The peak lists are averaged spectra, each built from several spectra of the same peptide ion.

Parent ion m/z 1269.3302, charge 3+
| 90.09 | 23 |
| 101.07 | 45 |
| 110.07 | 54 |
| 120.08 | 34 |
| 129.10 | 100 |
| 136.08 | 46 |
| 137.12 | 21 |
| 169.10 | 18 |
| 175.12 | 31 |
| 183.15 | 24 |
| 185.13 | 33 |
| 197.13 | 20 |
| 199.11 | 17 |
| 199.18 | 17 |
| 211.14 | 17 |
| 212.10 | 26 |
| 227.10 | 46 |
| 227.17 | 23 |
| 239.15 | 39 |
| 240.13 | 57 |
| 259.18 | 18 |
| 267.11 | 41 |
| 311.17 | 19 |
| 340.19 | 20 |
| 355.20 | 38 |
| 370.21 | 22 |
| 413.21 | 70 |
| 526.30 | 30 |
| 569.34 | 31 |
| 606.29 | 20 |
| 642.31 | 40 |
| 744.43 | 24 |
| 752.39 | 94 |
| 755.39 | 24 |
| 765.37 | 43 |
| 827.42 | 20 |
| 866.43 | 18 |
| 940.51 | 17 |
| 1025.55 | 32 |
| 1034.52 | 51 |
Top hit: GAIQKAEEIVASNPEKYLLLQQFSNPANPEIHEK
Posterior probability: 0.90
PTMs: none
Calculated mass: 3804.9687 Da
Bond coverage: 9 of 33
Protein: Cysteine synthase A (cysK, P0ABK5)
Organism: Escherichia coli
Identified fragments: y3 +HEK at 413.21, y4 +I at 526.30, y6 +PE at 752.39, y7 +N at 866.43, y9 +PA at 1034.52, b4 at 370.21, b6 +KA at 569.34, b8 +EE at 827.42, b9 +I at 940.51, y1-18 at 129.10, a2 at 101.07, internal PEI at 340.19, internal PEK at 355.20, internal PEIHE at 606.29, internal PEKYLL at 744.43, imm H at 110.07, imm F at 120.08, imm Y at 136.08

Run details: In terms of species, the sample is from Escherichia coli. Fragmentation was carried out by HCD.